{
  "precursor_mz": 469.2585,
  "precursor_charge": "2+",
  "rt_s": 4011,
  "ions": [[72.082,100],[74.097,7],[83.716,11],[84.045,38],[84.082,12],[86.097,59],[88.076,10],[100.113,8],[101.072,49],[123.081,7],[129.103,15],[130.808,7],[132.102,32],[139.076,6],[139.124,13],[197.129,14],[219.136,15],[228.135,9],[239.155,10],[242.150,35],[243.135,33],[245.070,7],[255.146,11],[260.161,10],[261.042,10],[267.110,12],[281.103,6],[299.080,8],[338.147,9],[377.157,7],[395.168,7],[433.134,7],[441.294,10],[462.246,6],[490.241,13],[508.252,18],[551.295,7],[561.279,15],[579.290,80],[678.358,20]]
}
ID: EHAGLAVQL - 99%
Mods: none
Precursor error: -0.5 ppm
Share of listed intensity explained: 73%
Source protein: Rootletin (CROCC, Q5TZA2)
Residues: 877-885
Organism: Homo sapiens
Peaks accounted for: imm. V 72.082, imm. E-H2O 84.045, imm. L/I 86.097, imm. Q 101.072, y1 132.102, VQ internal 228.135, y2-H2O 242.150, y2-NH3 243.135, y2 260.161, b2 267.110, b3 338.147, b4-H2O 377.157, b4 395.168, b5-H2O 490.241, b5 508.252, a6 551.295, b6-H2O 561.279, b6 579.290, b7 678.358

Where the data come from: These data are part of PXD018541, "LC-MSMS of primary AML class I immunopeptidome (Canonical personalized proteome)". Sampled organism(s): Homo sapiens. Sample details: material: leukemic blasts; clinical group: acute myeloid leukemia; extract: MHC class I peptides. The experiment did not involve protease digestion of the sample. These spectra were measured on Q Exactive HF.